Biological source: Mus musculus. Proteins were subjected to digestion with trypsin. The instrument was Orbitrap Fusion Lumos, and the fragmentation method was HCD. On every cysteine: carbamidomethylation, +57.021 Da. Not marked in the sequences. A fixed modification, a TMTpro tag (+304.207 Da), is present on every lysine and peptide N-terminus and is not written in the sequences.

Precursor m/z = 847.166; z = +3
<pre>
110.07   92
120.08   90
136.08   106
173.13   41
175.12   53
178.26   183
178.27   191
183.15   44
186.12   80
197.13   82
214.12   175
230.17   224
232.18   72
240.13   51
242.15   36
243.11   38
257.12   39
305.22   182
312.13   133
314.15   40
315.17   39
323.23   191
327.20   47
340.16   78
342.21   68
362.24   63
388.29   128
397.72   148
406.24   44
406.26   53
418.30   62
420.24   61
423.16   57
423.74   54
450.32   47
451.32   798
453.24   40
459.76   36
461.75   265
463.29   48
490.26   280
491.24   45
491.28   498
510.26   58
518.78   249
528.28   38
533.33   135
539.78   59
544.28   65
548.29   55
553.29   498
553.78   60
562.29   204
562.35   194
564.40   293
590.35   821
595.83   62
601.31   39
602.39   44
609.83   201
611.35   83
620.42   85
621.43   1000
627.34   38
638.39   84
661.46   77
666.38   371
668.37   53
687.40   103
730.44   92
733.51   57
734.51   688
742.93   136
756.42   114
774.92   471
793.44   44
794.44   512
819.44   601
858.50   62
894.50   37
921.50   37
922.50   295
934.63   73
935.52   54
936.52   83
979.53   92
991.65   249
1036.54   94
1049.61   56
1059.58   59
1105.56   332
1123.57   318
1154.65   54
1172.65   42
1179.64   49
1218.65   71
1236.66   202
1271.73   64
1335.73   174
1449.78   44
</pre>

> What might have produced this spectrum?
TM[+15.9949]IQQGGSIVNVGSIIGLK
Confidence: 0.99

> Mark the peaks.
m/z 186.12: VN-CO internal
m/z 214.12: VN internal
m/z 242.15: IQ internal
m/z 243.11: QGG internal
m/z 257.12: QQ internal
m/z 305.22: tag ion
m/z 314.15: QQG internal
m/z 315.17: GGSI internal
m/z 327.20: IVN internal
m/z 406.26: b1
m/z 451.32: y1
m/z 564.40: y2
m/z 602.39: b3-CH4SO
m/z 621.43: y3
m/z 638.39: a3
m/z 666.38: b3
m/z 730.44: b4-CH4SO
m/z 734.51: y4
m/z 794.44: b4
m/z 858.50: b5-CH4SO
m/z 922.50: b5
m/z 934.63: y6
m/z 979.53: b6
m/z 991.65: y7
m/z 1036.54: b7
m/z 1059.58: b8-CH4SO
m/z 1105.56: b8-H2O
m/z 1123.57: b8
m/z 1172.65: b9-CH4SO
m/z 1218.65: b9-H2O
m/z 1236.66: b9
m/z 1271.73: b10-CH4SO
m/z 1335.73: b10
m/z 1449.78: b11

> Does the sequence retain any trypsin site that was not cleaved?
The peptide contains none.

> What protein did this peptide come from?
3-oxoacyl-[acyl-carrier-protein] reductase (Cbr4, Q91VT4), residues 121 to 139.

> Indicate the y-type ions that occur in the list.
y1, y2, y3, y4, y6 and y7.

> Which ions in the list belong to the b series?
b1, b3, b4, b5, b6, b7, b8, b9, b10 and b11.